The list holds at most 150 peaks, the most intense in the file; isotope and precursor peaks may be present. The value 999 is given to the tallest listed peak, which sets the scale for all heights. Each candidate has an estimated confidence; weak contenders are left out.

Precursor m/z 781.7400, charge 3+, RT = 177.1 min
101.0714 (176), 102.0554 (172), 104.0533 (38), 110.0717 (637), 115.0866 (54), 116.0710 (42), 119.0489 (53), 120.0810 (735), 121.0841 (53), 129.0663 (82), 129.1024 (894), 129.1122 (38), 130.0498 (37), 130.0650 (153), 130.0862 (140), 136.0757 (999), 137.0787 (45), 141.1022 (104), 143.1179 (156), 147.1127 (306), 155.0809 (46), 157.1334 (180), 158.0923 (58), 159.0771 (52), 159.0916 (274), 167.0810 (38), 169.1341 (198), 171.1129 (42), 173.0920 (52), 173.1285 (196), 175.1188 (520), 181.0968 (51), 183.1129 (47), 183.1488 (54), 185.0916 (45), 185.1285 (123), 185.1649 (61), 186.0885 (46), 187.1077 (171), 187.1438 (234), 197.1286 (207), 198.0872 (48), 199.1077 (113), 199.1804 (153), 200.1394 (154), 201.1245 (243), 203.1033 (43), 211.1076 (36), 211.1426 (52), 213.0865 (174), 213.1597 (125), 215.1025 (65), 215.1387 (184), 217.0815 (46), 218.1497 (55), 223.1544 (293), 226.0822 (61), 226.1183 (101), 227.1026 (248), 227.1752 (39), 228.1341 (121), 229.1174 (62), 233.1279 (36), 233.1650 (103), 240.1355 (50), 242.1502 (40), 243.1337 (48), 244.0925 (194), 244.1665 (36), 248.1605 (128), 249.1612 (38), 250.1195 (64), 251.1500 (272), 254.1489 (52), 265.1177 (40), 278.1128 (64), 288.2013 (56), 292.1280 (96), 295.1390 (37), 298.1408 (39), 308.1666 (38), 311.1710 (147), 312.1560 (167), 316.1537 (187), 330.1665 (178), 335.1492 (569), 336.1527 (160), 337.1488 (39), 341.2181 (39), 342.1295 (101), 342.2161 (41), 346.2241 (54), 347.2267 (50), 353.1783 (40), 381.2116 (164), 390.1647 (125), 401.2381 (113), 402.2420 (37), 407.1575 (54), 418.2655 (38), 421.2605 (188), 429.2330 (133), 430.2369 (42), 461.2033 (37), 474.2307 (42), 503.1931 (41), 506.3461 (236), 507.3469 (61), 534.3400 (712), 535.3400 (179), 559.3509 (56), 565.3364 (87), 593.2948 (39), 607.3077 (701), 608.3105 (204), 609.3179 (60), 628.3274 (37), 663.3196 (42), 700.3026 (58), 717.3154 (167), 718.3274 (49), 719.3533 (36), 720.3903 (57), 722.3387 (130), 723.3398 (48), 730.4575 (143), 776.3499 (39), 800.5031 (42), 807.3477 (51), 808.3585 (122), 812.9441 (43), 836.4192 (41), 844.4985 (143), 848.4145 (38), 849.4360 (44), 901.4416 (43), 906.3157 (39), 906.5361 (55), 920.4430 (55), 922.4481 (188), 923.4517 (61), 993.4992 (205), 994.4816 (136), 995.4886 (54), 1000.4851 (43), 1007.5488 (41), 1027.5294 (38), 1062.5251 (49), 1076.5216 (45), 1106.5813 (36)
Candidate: HILGIPVNYQDVASIDPEYAK isolated at M+1
Estimated confidence: good
Next best: nothing close
Modifications: none | Formula: C107H164N26O33 | Calculated mass: 2341.1954 Da | Cleavages seen: 13 of 20 | From protein: E3 ubiquitin-protein ligase HACE1 (HACE1, Q8IYU2) | Residues: 669-689 | Protein's organism: Homo sapiens | Measured neutral mass: 2342.198 Da (M+1 peak) | Residues whose order the peaks leave open: H1-I2, L3-G4, P6-V7, Q10-V12, S14-I15, P17-E18
Assigned peaks:
m/z 101.0714: Q immonium
m/z 102.0554: E immonium
m/z 110.0717: H immonium
m/z 129.1024: y1-H2O
m/z 130.0862: y1-NH3
m/z 136.0757: Y immonium
m/z 137.0787: Y immonium isotope
m/z 147.1127: y1
m/z 200.1394: y2-H2O
m/z 201.1245: y2-NH3
m/z 218.1497: y2
m/z 223.1544: a2
m/z 251.1500: b2
m/z 311.1710: internal PVN
m/z 342.1295: internal DPE
m/z 346.2241: b3-H2O
m/z 381.2116: y3
m/z 390.1647: internal PEY
m/z 407.1575: internal YQD
m/z 421.2605: b4
m/z 461.2033: internal PEYA
m/z 474.2307: internal PVNY
m/z 506.3461: a5
m/z 507.3469: a5 isotope
m/z 534.3400: b5
m/z 535.3400: b5 isotope
m/z 607.3077: y5
m/z 608.3105: y5 isotope
m/z 609.3179: y5 2nd isotope
m/z 717.3154: internal PVNYQD
m/z 722.3387: y6
m/z 723.3398: y6 isotope
m/z 730.4575: b7
m/z 844.4985: b8
m/z 922.4481: y8
m/z 923.4517: y8 isotope
m/z 993.4992: y9
m/z 1007.5488: b9

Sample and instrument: Origin (species): Homo sapiens. The sample: material: primary fibroblasts; treatment: untreated control; extract: cytoplasmic fraction; method: LC-MS/MS data-dependent, Q Exactive, label-free. The protein sample was treated with trypsin for digestion. The experiment used HCD for fragmentation.